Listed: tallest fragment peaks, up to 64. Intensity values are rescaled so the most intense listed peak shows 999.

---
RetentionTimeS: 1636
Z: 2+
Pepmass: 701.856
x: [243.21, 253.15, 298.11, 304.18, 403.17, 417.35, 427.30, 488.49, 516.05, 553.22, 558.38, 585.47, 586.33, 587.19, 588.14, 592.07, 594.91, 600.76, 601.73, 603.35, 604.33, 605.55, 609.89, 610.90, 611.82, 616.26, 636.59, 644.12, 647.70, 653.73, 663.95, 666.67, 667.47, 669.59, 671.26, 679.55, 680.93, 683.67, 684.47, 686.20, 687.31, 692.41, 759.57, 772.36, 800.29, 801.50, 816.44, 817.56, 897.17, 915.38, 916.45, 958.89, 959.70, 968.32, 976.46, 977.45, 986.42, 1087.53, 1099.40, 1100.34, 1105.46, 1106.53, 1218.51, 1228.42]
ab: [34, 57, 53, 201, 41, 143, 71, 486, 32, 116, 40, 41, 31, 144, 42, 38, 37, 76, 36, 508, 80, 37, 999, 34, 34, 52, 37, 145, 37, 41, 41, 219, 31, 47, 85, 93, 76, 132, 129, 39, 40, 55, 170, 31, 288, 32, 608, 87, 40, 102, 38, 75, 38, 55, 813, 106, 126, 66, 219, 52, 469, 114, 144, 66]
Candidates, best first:
#1 AIIEC[Carbamidomethyl]GGVDAIER (99%)
Chemical formula: C58H99N17O21S; Theoretical neutral mass: 1401.6922 Da; Matched intensity: 81%; Species: Trypanosoma brucei; Observed mass: 1401.697 Da
Matched peaks: 298.11 is b3; 304.18 is y2; 417.35 is y3; 427.30 is b4; 488.49 is y4; 553.22 is y10++; 587.19 is b5; 588.14 is b5 M+1; 603.35 is y5; 604.33 is y5 M+1; 609.89 is y11++; 616.26 is a6; 644.12 is b6; 666.67 is y12++; 759.57 is y7; 772.36 is a8; 800.29 is b8; 816.44 is y8; 817.56 is y8 M+1; 915.38 is b9; 916.45 is b9 M+1; 968.32 is b10-H2O; 976.46 is y9; 977.45 is y9 M+1; 986.42 is b10; 1087.53 is y10-H2O; 1099.40 is b11; 1100.34 is b11 M+1; 1105.46 is y10; 1106.53 is y10 M+1; 1218.51 is y11; 1228.42 is b12

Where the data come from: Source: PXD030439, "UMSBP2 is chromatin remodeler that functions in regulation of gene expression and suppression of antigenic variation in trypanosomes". Organism of origin: Trypanosoma brucei. Sample details: material: cell lysate; treatment: affinity pull-down with TbUMSBP2 bait; extract: high-salt eluate, SDS-PAGE gel band, tryptic digest. Protease used: trypsin. Fragmentation by CID; spectra measured on LTQ Orbitrap. Low-resolution MS/MS; allow 0.5 m/z on fragment masses.